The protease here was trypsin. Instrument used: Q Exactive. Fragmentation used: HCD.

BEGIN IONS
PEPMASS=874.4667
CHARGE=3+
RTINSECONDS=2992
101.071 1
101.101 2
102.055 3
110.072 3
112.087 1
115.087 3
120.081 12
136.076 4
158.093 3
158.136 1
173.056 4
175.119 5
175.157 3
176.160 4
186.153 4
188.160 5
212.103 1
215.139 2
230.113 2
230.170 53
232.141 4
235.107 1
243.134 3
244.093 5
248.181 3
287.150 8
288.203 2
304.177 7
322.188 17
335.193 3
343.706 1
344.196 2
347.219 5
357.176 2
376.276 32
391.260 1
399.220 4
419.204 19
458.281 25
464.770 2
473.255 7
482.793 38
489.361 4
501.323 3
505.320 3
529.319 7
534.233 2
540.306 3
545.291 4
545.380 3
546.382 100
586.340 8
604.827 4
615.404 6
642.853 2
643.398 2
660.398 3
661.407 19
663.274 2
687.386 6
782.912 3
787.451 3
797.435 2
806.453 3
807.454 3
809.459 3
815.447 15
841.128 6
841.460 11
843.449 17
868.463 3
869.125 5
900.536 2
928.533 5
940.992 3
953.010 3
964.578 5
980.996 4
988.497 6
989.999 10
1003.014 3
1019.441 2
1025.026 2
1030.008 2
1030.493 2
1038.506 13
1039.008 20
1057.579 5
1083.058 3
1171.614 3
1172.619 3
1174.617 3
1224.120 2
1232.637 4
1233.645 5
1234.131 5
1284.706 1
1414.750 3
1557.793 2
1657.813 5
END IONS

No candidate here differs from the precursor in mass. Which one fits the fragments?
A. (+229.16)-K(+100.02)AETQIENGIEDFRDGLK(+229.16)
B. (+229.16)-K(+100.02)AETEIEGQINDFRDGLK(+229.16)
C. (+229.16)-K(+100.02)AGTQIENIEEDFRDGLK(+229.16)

(+229.16)-K(+100.02)AGTQIENIEEDFRDGLK(+229.16), candidate C. Ion types: b and y; matched: 13 for A, 12 for B and 24 for C.

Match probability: 0.90
What each peak is: [(376.276, "y1"), (489.361, "y2"), (546.382, "y3"), (661.407, "y4"), (964.578, "y6"), (482.793, "y6^2+"), (540.306, "y7^2+"), (604.827, "y8^2+"), (782.912, "y11^2+"), (458.281, "b1"), (529.319, "b2"), (586.340, "b3"), (687.386, "b4"), (344.196, "b4^2+"), (815.447, "b5"), (928.533, "b6"), (464.770, "b6^2+"), (1057.579, "b7"), (1171.614, "b8"), (1284.706, "b9"), (642.853, "b9^2+"), (1657.813, "b12"), (980.996, "b14^2+"), (1038.506, "b15^2+"), (643.398, "y4-H2O"), (335.193, "b4-H2O^2+"), (797.435, "b5-H2O"), (399.220, "b5-H2O^2+"), (501.323, "a2"), (787.451, "a5"), (900.536, "a6"), (868.463, "p-H2O^3+"), (173.056, "int. DG"), (212.103, "int. TQ-H2O"), (215.139, "int. IE-CO"), (230.113, "int. TQ"), (243.134, "int. IE"), (244.093, "int. EN"), (304.177, "int. FR"), (357.176, "int. IEN"), (419.204, "int. DFR"), (534.233, "int. DFRD"), (101.071, "imm(Q)"), (102.055, "imm(E)"), (112.087, "imm(R-NH3)"), (120.081, "imm(F)"), (230.170, "tag ion"), (1039.008, "b15^2+ M+1"), (1172.619, "b8 M+1")]